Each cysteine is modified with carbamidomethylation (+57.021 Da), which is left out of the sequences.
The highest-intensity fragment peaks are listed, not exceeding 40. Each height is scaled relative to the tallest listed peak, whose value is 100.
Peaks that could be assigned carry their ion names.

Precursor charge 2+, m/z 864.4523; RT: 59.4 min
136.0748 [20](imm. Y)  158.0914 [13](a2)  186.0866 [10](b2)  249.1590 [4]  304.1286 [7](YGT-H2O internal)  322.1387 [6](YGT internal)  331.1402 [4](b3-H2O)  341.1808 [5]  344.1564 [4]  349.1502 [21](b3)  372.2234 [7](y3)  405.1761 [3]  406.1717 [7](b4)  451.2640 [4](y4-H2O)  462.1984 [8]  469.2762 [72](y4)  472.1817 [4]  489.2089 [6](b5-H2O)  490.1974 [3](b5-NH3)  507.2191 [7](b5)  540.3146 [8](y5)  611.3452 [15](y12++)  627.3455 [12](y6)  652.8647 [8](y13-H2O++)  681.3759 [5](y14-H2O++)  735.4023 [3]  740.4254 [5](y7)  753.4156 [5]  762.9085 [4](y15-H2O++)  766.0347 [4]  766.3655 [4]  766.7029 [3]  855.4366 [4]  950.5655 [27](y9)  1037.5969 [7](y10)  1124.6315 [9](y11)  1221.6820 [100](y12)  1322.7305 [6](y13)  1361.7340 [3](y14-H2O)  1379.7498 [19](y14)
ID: NAYGTPSSPLLSAPPQK
Probability correct: 99%
Molecular formula: C77H122N20O25
Monoisotopic mass: 1726.8890 Da
Matched intensity: 89%
Bonds covered: 12 of 16
Source protein: Thylakoid lumenal protein TL20.3, chloroplastic (KIW84_025236, A0A9D4YLC0)
Location: 227-243
Species: Pisum sativum
Order not fixed by the main ion series: N1-A2, P9-L10, P15-K17

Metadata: The sample comes from Lathyrus oleraceus. The protease used was trypsin. Tandem mass spectra were obtained on Orbitrap Eclipse.